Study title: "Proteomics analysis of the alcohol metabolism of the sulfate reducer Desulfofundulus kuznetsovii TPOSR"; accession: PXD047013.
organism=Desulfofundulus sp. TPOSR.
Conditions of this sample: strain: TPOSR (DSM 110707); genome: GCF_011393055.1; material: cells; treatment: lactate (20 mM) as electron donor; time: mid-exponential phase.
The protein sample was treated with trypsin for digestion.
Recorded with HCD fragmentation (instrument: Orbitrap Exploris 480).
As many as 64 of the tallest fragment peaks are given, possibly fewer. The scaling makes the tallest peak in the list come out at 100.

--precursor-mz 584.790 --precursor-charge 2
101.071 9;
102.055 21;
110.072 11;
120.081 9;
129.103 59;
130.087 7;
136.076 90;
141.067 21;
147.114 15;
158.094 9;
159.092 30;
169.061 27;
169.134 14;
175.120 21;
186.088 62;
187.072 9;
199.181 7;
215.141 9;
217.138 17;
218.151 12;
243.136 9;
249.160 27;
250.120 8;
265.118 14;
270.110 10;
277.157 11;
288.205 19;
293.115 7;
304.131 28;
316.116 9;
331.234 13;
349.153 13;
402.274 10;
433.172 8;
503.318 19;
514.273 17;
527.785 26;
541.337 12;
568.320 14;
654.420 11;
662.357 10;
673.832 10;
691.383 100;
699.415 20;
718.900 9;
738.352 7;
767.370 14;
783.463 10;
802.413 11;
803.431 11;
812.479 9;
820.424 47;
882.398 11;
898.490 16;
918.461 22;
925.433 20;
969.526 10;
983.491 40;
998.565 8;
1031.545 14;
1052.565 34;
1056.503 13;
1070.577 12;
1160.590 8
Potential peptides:
  ANYEGMTALAK - 99%
Modifications: none; Monoisotopic mass: 1167.5594 Da; Intensity explained: 46%; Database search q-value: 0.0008; Protein: CO-methylating acetyl-CoA synthase corrinoid iron-sulfur protein large subunit (SAMN02745219_00979, A0A1M6DNA6); Protein positions: 188-198
Fragment ions:
m/z 147.114: y1
m/z 218.151: y2
m/z 331.234: y3
m/z 402.274: y4
m/z 503.318: y5
m/z 691.383: y7
m/z 820.424: y8
m/z 983.491: y9
m/z 186.088: b2
m/z 349.153: b3
m/z 129.103: y1-H2O
m/z 130.087: y1-NH3
m/z 802.413: y8-H2O
m/z 169.061: b2-NH3
m/z 158.094: a2
m/z 102.055: immonium E
m/z 136.076: immonium Y